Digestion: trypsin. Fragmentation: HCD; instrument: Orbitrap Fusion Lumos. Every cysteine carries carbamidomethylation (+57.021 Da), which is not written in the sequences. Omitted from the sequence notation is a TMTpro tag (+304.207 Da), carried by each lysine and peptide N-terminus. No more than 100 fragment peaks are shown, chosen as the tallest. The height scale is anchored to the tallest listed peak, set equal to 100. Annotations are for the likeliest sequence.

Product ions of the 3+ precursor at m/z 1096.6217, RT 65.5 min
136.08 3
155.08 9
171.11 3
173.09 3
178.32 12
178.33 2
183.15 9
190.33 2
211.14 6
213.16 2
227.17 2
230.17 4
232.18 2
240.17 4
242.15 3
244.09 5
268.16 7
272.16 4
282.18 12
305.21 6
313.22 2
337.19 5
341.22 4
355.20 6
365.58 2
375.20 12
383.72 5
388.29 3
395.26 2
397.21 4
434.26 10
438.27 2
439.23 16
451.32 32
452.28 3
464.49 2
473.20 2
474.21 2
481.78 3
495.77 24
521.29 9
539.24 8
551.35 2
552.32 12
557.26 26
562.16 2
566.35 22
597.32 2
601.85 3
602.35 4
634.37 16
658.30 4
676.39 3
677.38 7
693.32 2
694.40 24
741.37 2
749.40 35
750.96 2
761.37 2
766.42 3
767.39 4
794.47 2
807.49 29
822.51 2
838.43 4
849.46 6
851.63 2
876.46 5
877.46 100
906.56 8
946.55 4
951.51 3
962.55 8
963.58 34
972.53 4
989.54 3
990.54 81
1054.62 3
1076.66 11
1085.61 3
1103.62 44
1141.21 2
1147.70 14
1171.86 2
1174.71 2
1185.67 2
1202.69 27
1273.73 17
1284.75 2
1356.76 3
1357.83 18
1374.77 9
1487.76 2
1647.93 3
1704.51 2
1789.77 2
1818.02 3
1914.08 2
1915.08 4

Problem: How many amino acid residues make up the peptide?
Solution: Peptide length = 26 residues.

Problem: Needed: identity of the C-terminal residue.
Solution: It is lysine (K).

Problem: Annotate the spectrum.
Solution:
877.46  b5
990.54  b6
1103.62  b7
749.40  b4
963.58  y6
451.32  y1
807.49  y4
1202.69  b8
557.26  internal PGLSSD
694.40  y3
566.35  y2
1357.83  y10
1273.73  b9
634.37  b3
1147.70  y8
282.18  internal PIA
1076.66  y7
434.26  b1
183.15  internal PI-CO
155.08  internal PG
521.29  b2
1374.77  b10
962.55  a6
906.56  y5
268.16  internal PGL
677.38  y3-NH3
355.20  internal PGLS
211.14  internal PI
305.21  whole tag
849.46  a5
244.09  internal DQ
1915.08  y16 isotope
272.16  internal VAT
397.21  internal DPIA
341.22  internal VLQ
946.55  y6-NH3
972.53  b6-H2O
452.28  internal PIALG
242.15  internal QI
1085.61  b7-H2O
676.39  y3-H2O
173.09  internal AT
171.11  internal VA
1356.76  b10-H2O
1914.08  y16
395.26  internal PIAL
1185.67  b8-NH3
551.35  internal PIALGV
213.16  internal IV
227.17  internal II

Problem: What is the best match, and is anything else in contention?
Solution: ESLDQIIVATPGLSSDPIALGVLQDK
Match probability: 0.99